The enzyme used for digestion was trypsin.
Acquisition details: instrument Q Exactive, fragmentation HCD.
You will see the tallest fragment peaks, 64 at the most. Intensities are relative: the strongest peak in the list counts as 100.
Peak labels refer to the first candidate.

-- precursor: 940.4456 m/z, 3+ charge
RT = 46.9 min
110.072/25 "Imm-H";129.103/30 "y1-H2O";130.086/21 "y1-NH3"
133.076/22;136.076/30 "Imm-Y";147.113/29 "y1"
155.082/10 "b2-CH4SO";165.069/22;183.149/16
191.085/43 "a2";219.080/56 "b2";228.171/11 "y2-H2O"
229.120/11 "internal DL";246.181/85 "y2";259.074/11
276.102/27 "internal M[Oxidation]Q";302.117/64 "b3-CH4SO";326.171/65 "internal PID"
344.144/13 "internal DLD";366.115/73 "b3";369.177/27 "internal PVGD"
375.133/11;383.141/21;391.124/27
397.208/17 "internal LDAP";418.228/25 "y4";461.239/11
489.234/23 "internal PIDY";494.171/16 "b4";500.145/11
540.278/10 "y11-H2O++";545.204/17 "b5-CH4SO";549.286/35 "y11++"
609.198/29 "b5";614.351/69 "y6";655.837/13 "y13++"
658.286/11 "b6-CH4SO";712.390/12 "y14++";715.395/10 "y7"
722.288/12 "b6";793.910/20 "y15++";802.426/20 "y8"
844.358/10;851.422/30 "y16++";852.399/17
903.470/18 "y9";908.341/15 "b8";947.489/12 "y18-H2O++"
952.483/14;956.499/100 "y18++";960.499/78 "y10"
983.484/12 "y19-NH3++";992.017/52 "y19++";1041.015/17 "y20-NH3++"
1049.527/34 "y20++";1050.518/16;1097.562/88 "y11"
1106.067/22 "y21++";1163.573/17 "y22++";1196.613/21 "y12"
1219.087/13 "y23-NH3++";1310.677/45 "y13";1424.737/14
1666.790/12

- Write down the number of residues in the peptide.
  Its length is 26 residues.

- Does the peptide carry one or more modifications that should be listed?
  Yes. The peptide carries the following: oxidation on M1 and oxidation on M3.

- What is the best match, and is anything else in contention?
  #1 M[Oxidation]AM[Oxidation]QDLDAPIDYINVHGTSTPVGDVK (prob. 0.99)

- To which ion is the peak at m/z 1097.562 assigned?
  At m/z 1097.562: y11, corresponding to the last 11 residues (HGTSTPVGDVK), charge 1+.

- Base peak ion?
  It is y18++ at m/z 956.499: the last 18 residues (PIDYINVHGTSTPVGDVK), charge 2+.